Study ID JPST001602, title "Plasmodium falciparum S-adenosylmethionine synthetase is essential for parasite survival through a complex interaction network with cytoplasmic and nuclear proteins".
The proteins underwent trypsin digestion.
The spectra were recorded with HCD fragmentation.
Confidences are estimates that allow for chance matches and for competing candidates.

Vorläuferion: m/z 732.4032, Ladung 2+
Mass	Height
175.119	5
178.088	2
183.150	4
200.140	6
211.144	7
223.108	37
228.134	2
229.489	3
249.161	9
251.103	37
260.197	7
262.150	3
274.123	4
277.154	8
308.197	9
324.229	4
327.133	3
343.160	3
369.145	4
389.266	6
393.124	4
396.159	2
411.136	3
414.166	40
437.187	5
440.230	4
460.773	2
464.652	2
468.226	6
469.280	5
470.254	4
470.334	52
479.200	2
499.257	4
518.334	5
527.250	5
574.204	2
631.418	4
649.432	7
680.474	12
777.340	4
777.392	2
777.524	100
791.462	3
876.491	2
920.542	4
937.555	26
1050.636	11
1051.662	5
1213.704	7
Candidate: SYYLC[+57.0215]PPIPILK (firm)
Formula: C71H110N14O17S | Monoisotopic mass: 1462.7894 Da | Precursor mass error: +1.7 ppm | Intensity explained: 84% | Cleavages seen: 7 of 11 | Neutral mass: 1462.792 Da
Ions assigned:
260.20: y2+ +LK
470.33: y4+ +PI
680.47: y6+ +PI
777.52: y7+ +P
389.27: y7++
937.56: y8+ +C[+57.0215]
469.28: y8++
1050.64: y9+ +L
1213.70: y10+ +Y
251.10: b2+ +SY
414.17: b3+ +Y
527.25: b4+ +L
396.16: b3-H2O+
223.11: a2+
499.26: a4+
183.15: int PI-CO
211.14: int PI
249.16: int YL-CO
274.12: int LC[+57.0215]
277.15: int YL
308.20: int PPI
324.23: int IPI
327.13: int YY
437.19: int YLC[+57.0215]
468.23: int LC[+57.0215]PP
518.33: int PPIPI
631.42: int PPIPIL